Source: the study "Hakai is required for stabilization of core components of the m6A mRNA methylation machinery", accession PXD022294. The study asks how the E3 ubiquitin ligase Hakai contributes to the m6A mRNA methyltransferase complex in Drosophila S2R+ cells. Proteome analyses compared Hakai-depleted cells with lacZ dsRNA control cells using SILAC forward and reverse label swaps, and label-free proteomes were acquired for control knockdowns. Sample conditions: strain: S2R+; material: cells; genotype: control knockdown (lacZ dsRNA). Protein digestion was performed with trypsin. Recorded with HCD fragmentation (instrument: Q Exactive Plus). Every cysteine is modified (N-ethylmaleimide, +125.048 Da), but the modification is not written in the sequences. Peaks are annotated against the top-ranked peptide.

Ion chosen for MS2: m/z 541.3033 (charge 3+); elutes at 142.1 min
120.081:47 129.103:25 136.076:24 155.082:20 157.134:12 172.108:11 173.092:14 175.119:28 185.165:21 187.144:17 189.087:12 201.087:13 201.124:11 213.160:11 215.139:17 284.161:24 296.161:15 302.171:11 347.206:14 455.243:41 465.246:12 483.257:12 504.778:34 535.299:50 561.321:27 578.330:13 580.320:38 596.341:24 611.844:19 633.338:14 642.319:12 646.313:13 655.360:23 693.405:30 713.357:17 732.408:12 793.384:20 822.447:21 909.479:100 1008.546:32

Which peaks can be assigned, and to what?
175.119 → y1
580.320 → y4
693.405 → y5
347.206 → y5(2+)
822.447 → y6
909.479 → y7
455.243 → y7(2+)
1008.546 → y8
504.778 → y8(2+)
561.321 → y9(2+)
611.844 → y10(2+)
655.360 → y11(2+)
296.161 → b3-NH3
483.257 → b5-H2O
596.341 → b6-H2O
172.108 → a2
535.299 → precursor-H2O(3+)
185.165 → internal LV-CO
187.144 → internal TL-CO
189.087 → internal ST
201.124 → internal LS
213.160 → internal LV
215.139 → internal TL
284.161 → internal LST-H2O
302.171 → internal LST
136.076 → imm Y

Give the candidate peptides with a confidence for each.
{"QALSTLVSEINYKR": "99%"}

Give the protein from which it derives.
Bonus, isoform C (bon, A0A0B4KGE5), residues 285 to 298.

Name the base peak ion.
Ion: y7. m/z: 909.479. Corresponds to the last 7 residues (SEINYKR), charge 1+.